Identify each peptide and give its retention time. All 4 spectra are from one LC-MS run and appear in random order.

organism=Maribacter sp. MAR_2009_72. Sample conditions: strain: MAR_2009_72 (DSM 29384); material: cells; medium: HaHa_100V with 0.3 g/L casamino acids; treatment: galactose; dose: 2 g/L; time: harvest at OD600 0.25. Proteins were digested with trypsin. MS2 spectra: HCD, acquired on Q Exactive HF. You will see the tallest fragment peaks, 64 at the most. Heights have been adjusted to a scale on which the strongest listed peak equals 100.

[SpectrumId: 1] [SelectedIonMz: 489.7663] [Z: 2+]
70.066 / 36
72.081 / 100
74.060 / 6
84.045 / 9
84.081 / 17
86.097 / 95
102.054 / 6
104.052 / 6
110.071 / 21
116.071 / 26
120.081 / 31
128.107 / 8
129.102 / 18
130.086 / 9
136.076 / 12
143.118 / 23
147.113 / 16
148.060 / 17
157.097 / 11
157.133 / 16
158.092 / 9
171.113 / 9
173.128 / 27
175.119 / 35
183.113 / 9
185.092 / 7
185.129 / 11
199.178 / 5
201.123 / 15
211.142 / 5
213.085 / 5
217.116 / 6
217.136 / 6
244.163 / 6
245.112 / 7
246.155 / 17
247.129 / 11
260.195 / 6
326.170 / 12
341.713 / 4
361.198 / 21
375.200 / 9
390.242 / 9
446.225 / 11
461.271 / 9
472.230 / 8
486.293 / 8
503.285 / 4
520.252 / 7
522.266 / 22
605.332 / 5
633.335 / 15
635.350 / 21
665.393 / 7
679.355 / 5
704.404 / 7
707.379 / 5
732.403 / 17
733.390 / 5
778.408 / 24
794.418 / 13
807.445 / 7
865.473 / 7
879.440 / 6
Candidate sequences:
1. VTE[Methyl]LFEAR - 0.90
Explained peaks: 72.081 = Imm-V, 74.060 = Imm-T, 84.045 = Imm-E-18, 86.097 = Imm-L/I, 102.054 = Imm-E, 120.081 = Imm-F, 158.092 = y1-17, 173.128 = a2, 175.119 = y1, 183.113 = b2-18, 201.123 = b2, 217.116 = int(TE[Methyl]-28), 245.112 = int(TE[Methyl]), 246.155 = y2, 326.170 = b3-18, 375.200 = y3, 522.266 = y4, 635.350 = y5, 778.408 = y6
Eluted at 44.0 min

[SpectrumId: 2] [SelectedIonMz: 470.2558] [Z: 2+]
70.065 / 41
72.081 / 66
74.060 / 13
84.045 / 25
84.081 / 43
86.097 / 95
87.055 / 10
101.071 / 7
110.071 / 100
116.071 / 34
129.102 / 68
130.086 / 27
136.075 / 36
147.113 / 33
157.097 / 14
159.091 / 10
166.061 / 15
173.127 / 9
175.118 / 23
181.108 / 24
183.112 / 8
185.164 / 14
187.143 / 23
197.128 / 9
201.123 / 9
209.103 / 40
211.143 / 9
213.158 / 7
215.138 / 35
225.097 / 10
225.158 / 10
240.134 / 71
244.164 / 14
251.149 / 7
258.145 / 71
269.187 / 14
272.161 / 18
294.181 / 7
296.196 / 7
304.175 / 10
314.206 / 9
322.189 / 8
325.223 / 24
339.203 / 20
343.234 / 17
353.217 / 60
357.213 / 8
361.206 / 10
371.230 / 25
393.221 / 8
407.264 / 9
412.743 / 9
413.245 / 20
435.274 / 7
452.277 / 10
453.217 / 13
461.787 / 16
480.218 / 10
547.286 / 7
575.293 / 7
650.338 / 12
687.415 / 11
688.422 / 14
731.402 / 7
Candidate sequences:
1. HAIAWAE[Methyl]K - 0.90
Explained peaks: 84.081 = Imm-K-17, 86.097 = Imm-L/I, 110.071 = Imm-H, 129.102 = y1-18, 130.086 = y1-17, 147.113 = y1, 159.091 = Imm-W, 181.108 = a2, 209.103 = b2, 272.161 = y2-18, 304.175 = b3-18, 322.189 = b3, 361.206 = y3, 393.221 = b4, 547.286 = y4, 650.338 = b6, 731.402 = y6
Eluted at 27.0 min

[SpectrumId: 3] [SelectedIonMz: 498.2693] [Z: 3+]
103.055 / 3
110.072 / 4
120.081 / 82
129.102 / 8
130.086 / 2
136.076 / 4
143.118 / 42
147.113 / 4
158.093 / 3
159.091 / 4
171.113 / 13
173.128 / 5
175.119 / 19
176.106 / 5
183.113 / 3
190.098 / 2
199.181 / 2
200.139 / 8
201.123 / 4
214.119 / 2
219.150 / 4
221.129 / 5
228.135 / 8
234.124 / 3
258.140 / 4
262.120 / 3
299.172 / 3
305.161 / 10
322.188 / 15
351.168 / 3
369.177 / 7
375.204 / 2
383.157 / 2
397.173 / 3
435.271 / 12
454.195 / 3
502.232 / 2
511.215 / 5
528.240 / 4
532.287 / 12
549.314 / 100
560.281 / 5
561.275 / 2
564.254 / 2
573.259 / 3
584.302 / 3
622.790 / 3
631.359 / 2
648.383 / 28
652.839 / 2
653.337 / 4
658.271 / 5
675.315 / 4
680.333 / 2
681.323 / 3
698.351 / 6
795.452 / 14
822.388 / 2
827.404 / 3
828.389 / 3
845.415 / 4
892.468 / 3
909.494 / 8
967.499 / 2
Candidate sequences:
1. GLQN[Deamidated]GLNFVNIFR - 0.95
Explained peaks: 120.081 = Imm-F, 143.118 = a2, 158.093 = y1-17, 171.113 = b2, 175.119 = y1, 200.139 = int(LN-28), 214.119 = int(VN), 228.135 = int(LN), 234.124 = int(NF-28), 262.120 = int(NF), 299.172 = b3, 305.161 = y2-17, 322.188 = y2, 375.204 = int(LNF), 397.173 = b4-17, 435.271 = y3, 454.195 = b5-17, 532.287 = y4-17, 549.314 = y4, 584.302 = b6, 631.359 = y5-17, 648.383 = y5, 653.337 = y11-17^2, 680.333 = b7-18, 681.323 = b7-17, 698.351 = b7, 795.452 = y6, 827.404 = b8-18, 828.389 = b8-17, 845.415 = b8, 892.468 = y7-17, 909.494 = y7
Eluted at 79.0 min

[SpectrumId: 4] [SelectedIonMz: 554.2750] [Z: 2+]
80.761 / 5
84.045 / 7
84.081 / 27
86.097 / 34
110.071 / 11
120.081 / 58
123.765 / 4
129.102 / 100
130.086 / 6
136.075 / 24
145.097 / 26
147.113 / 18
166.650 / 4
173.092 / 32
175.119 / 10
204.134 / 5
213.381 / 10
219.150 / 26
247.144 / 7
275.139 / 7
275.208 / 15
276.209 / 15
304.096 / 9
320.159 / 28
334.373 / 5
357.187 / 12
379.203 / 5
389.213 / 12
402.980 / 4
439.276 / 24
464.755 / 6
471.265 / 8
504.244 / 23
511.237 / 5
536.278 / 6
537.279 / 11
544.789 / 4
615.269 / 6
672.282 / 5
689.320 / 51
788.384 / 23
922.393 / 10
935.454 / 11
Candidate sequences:
1. TAFVGQN[Deamidated]GQGK - 0.98
Explained peaks: 84.045 = Imm-Q-17, 84.081 = Imm-K-17, 120.081 = Imm-F, 129.102 = y1-18, 130.086 = y1-17, 145.097 = a2, 147.113 = y1, 173.092 = b2, 204.134 = y2, 219.150 = int(FV-28), 247.144 = int(FV), 320.159 = b3, 389.213 = y4, 504.244 = y5, 615.269 = y6-17, 689.320 = y7, 788.384 = y8, 935.454 = y9
Eluted at 23.9 min